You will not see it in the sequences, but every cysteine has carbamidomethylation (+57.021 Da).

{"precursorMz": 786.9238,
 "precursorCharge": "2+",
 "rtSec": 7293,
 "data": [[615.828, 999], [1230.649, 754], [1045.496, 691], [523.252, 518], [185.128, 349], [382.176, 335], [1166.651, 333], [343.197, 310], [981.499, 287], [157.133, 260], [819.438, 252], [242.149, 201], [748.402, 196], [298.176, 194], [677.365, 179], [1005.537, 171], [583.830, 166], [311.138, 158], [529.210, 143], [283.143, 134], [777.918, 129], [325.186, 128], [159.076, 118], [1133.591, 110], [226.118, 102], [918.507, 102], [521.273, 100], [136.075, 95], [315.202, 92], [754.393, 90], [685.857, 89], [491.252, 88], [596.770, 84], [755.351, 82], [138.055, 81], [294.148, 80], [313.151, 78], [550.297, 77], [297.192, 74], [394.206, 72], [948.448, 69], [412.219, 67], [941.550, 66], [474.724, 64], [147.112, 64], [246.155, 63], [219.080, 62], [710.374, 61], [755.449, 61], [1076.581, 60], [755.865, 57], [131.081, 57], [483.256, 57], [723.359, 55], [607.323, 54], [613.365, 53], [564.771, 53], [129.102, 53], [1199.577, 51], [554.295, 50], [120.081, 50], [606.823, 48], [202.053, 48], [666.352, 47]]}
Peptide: ALGTPGASVAAGVNLM[+15.9949]K
Assignment confidence: secure, 99%
Other possibilities: none found
Bond coverage: 13 of 16
Neutral mass: 1571.833 Da
Specificity: one end was not made by the enzyme
Order not fixed by the main ion series: A1-L2, G12-V13, N14-L15
Peak annotations: 615.828: y13^2, 1230.649: y13, 185.128: b2, 1166.651: y13-CH4SO, 343.197: b4, 157.133: a2, 819.438: y8, 242.149: b3, 748.402: y7, 677.365: y6, 1005.537: y10, 583.830: y13-CH4SO^2, 777.918: p-H2O^2, 325.186: b4-H2O, 159.076: int. GT, 1133.591: y12, 226.118: int. PGA, 918.507: y9, 521.273: y4, 315.202: a4, 685.857: y15-H2O^2, 294.148: y2, 313.151: int. GTPG, 550.297: b7-H2O, 412.219: int. PGASV, 147.112: y1, 1076.581: y11, 131.081: int. GT-CO, 483.256: int. PGASVA, 607.323: y13-H2O^2 M+1, 613.365: y6-CH4SO, 129.102: y1-H2O, 606.823: y13-H2O^2, 666.352: y14^2

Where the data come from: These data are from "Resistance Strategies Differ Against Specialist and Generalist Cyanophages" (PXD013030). Sample details: organism: Synechococcus; treatment: cyanophage infection. Proteolysis was carried out with trypsin. Fragmentation was carried out by HCD, with Q Exactive as the instrument.